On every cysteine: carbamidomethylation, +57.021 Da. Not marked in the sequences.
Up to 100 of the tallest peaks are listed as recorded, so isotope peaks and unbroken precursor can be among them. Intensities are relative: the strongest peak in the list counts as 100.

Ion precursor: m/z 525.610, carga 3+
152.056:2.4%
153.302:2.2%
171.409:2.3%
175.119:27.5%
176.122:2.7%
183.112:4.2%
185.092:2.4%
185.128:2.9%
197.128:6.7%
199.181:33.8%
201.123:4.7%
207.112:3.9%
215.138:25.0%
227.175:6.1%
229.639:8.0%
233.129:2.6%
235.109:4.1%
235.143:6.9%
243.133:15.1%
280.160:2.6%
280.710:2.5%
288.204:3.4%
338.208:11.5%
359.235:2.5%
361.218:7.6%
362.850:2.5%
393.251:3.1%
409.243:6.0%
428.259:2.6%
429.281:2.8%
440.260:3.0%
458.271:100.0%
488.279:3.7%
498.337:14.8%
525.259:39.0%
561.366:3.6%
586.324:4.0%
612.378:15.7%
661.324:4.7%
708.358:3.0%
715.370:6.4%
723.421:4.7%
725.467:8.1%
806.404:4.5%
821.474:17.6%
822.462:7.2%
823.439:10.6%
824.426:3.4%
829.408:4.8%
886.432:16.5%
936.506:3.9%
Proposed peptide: EILAYVGNEQPSVR (secure)
Chemical formula: C69H111N19O23
Matched intensity: 59%
Stretches of unproven order: E1-I2, L3-V6, S12-V13
Identified fragments: 458.271 y4, 199.181 IL-CO internal, 175.119 y1, 215.138 a2, 886.432 y8, 243.133 b2, 338.208 b3-H2O, 229.639 y4^2+, 361.218 y3, 715.370 y6, 227.175 IL internal, 409.243 b4-H2O, 829.408 y7, 235.109 AY internal, 586.324 y5, 207.112 AY-CO internal, 440.260 y4-H2O, 185.128 LA internal, 176.122 y1 isotope, 185.092 PS internal

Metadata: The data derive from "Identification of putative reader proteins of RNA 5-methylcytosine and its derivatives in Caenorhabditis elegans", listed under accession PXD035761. Material from Caenorhabditis elegans was analysed. The sample: material: whole worm lysate, RNA bait pulldown; time: gravid adult; medium: NGM plates with E. coli HB101. Proteins were cut into peptides with trypsin. Instrument for these spectra: Q Exactive. The peak lists were processed by MaxQuant, which moves fragments of known charge to their 1+ m/z.